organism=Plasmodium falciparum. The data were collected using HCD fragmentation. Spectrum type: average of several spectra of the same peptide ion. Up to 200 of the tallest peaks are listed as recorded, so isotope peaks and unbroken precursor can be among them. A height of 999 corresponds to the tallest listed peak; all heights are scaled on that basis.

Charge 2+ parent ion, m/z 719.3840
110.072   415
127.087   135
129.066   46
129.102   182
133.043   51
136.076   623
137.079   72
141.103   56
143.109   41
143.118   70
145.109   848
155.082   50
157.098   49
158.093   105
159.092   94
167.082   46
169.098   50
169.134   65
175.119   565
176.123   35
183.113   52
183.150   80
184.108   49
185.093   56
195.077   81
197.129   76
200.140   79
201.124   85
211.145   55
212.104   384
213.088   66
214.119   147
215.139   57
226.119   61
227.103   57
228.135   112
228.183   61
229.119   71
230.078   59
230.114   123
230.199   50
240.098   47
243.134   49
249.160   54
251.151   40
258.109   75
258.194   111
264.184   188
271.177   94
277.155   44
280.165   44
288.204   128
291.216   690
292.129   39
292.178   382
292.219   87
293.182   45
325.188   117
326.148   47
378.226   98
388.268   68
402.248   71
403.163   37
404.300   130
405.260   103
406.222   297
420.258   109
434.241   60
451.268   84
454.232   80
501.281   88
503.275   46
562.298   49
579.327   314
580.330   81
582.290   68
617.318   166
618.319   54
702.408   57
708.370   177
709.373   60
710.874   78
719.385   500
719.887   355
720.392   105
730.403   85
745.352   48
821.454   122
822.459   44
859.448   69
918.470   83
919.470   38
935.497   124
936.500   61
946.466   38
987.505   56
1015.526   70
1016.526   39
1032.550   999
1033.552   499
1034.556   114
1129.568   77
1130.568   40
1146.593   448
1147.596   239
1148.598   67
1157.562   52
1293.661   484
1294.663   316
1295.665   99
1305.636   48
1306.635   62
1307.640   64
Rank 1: (itraq4)-FNPNIEQYLR - 99%
Modified residues: an iTRAQ 4-plex tag on the N-terminus | Theoretical neutral mass: 1436.7534 Da | Explained intensity: 67% | Order taken from the database: none
What each peak is: 1032.55 -> y8; 145.11 -> whole tag; 136.08 -> Y immonium; 175.12 -> y1; 719.39 -> precursor++; 1033.55 -> y8 M+1; 1146.59 -> y9; 212.10 -> internal-NP; 292.18 -> b1; 719.89 -> precursor++ M+1; 579.33 -> y4; 406.22 -> b2; 1147.60 -> y9 M+1; 264.18 -> a1; 708.37 -> y5; 617.32 -> b4; 288.20 -> y2; 935.50 -> y7; 230.11 -> internal-EQ-CO; 821.45 -> y6; 325.19 -> internal-PNI; 1034.56 -> y8 M+2; 228.14 -> internal-NI; 720.39 -> precursor++ M+2; 158.09 -> y1-NH3; 378.23 -> a2; 271.18 -> y2-NH3; 730.40 -> b5; 451.27 -> y3; 918.47 -> y7-NH3; 580.33 -> y4 M+1; 454.23 -> internal-PNIE; 200.14 -> internal-NI-CO; 710.87 -> precursor-NH3++; 1129.57 -> y9-NH3; 258.11 -> internal-EQ; 137.08 -> Y immonium M+1; 1015.53 -> y8-NH3; 859.45 -> b6; 582.29 -> internal-PNIEQ; 1148.60 -> y9 M+2; 936.50 -> y7 M+1; 709.37 -> y5 M+1; 434.24 -> y3-NH3; 702.41 -> a5; 215.14 -> internal-IE-CO; 987.51 -> b7; 249.16 -> internal-YL-CO; 618.32 -> b4 M+1; 243.13 -> internal-IE; 184.11 -> internal-NP-CO; 562.30 -> y4-NH3; 745.35 -> internal-PNIEQY; 326.15 -> internal-NPN; 240.10 -> internal-EQ-H2O; 503.28 -> b3; 293.18 -> b1 M+1; 822.46 -> y6 M+1; 277.16 -> internal-YL; 1130.57 -> y9-NH3 M+1; 1016.53 -> y8-NH3 M+1; 292.13 -> internal-QY; 919.47 -> y7-NH3 M+1; 176.12 -> y1 M+1